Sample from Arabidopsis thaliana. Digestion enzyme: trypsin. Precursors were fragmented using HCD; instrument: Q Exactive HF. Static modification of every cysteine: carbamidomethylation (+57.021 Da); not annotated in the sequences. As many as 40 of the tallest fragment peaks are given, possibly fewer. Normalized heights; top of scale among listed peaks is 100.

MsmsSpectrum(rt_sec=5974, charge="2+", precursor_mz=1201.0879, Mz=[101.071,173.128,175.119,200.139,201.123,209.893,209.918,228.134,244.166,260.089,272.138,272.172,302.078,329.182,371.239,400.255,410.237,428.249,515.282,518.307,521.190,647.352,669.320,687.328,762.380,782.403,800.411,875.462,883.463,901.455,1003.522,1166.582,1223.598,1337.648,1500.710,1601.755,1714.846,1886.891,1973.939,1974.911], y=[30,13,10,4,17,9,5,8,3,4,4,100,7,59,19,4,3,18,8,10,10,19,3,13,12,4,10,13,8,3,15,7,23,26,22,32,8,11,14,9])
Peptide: SLQVSGDITYNGYQLDEFVPR
Confidence in the match: 0.99
Modified residues: none; Elemental formula: C107H161N27O36; Monoisotopic mass: 2400.1598 Da; Precursor mass error: +0.6 ppm; Matched intensity: 92%; Cleavages seen: 18 of 20; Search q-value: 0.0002
Marked peaks: imm(Q) at 101.071, a2 at 173.128, y1 at 175.119, int QV-CO at 200.139, b2 at 201.123, int QV at 228.134, int SGD at 260.089, y2 at 272.172, b3 at 329.182, y3 at 371.239, a4 at 400.255, b4-H2O at 410.237, b4 at 428.249, b5 at 515.282, y4 at 518.307, y5 at 647.352, y11 2+ at 669.320, b7 at 687.328, y6 at 762.380, b8-H2O at 782.403, b8 at 800.411, y7 at 875.462, b9-H2O at 883.463, b9 at 901.455, y8 at 1003.522, y9 at 1166.582, y10 at 1223.598, y11 at 1337.648, y12 at 1500.710, y13 at 1601.755, y14 at 1714.846, y16 at 1886.891, y17 at 1973.939